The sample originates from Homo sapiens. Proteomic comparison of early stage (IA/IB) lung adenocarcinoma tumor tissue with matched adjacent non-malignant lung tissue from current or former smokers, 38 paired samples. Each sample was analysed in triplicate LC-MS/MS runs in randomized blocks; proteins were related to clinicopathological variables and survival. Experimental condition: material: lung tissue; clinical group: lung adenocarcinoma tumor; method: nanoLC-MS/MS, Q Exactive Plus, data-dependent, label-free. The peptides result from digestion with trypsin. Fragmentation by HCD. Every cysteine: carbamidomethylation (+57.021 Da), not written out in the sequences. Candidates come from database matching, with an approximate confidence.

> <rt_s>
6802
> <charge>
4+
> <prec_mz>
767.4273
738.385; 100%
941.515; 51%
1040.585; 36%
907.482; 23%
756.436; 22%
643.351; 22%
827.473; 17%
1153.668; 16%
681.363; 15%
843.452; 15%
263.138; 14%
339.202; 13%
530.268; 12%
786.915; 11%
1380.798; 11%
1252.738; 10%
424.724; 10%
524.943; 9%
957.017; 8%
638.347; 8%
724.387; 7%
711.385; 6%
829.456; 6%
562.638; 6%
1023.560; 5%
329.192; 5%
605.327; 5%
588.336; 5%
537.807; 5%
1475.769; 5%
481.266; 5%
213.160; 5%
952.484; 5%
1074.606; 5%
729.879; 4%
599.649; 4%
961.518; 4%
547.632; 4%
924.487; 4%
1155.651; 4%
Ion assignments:
  329.192 y3 +GPR
  530.268 y5 +NS
  643.351 y6 +I
  756.436 y7 +I
  827.473 y8 +A
  941.515 y9 +N
  1040.585 y10 +V
  1153.668 y11 +L
  1252.738 y12 +V
  1380.798 y13 +Q
  711.385 b6
  424.724 b7++ +H
  961.518 b8 +L
  481.266 b8++
  1074.606 b9 +L
  537.807 b9++
  588.336 b10++ +T
  681.363 b12++ +GE
  1475.769 b13 +N
  738.385 b13++
  786.915 b14++ +P
  524.943 b14+++
  843.452 b15++ +L
  562.638 b15+++
  907.482 b16++ +Q
  605.327 b16+++
  957.017 b17++ +V
  638.347 b17+++
  924.487 y9-NH3
  1023.560 y10-NH3
  729.879 b13-NH3++
  213.160 int. VL
  339.202 int. PLQ
Possible peptides:
#1 HAFEIIHLLTGENPLQVLVNAIINSGPR isolated at M+1 (confidence 0.90)
PTMs: none
Calculated monoisotopic mass: 3064.6822 Da
Protein match: Small ribosomal subunit protein uS7 (RPS5, P46782)
Taxon: Homo sapiens